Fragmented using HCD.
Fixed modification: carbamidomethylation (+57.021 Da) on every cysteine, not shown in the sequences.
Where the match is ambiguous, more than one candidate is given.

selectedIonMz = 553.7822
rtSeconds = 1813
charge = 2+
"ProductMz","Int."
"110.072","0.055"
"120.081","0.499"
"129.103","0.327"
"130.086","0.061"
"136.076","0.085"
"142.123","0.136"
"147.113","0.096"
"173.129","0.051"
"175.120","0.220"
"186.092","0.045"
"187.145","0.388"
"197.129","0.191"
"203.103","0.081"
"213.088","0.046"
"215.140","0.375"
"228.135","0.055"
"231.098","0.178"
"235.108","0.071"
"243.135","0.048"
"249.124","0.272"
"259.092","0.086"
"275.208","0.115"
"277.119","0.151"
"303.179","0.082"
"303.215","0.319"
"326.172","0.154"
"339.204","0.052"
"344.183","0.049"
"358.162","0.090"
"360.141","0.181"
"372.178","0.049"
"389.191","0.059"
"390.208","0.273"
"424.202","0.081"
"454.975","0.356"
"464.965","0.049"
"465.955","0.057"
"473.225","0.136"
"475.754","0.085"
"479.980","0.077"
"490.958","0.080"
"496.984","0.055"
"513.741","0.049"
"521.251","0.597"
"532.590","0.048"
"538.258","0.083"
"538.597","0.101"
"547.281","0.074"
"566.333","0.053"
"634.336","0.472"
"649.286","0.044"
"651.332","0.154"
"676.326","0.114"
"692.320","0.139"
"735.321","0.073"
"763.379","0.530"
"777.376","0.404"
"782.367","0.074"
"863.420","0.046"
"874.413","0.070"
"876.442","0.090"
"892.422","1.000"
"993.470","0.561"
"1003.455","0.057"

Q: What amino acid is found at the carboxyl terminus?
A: Arginine, symbol R.

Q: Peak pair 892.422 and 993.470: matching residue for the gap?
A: Observed 101.048, residue mass 101.048, matched to threonine (T).

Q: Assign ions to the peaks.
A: 175.12 = y1 +R, 303.18 = y3 +GA, 390.21 = y4 +S, 521.25 = y5 +M, 634.34 = y6 +I, 763.38 = y7 +E, 892.42 = y8 +E, 993.47 = y9 +T, 215.14 = b2 +IT, 344.18 = b3 +E, 473.23 = b4 +E, 874.41 = y8-H2O, 197.13 = b2-H2O, 326.17 = b3-H2O, 187.15 = a2, 203.10 = internal TE-CO, 213.09 = internal TE-H2O, 231.10 = internal TE, 243.14 = internal EI, 259.09 = internal EE, 360.14 = internal TEE, 372.18 = internal EEI

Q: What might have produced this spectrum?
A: {"ITEEIMSGAR": "very high, 99%"}

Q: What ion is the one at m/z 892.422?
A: Ion y8 is the peak at m/z 892.422: the last 8 residues (EEIMSGAR), charge 1+.

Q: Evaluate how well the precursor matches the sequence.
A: Using the theoretical m/z of 553.7792, one obtains an error of +5.5 ppm.

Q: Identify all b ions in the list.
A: b2, b3 and b4.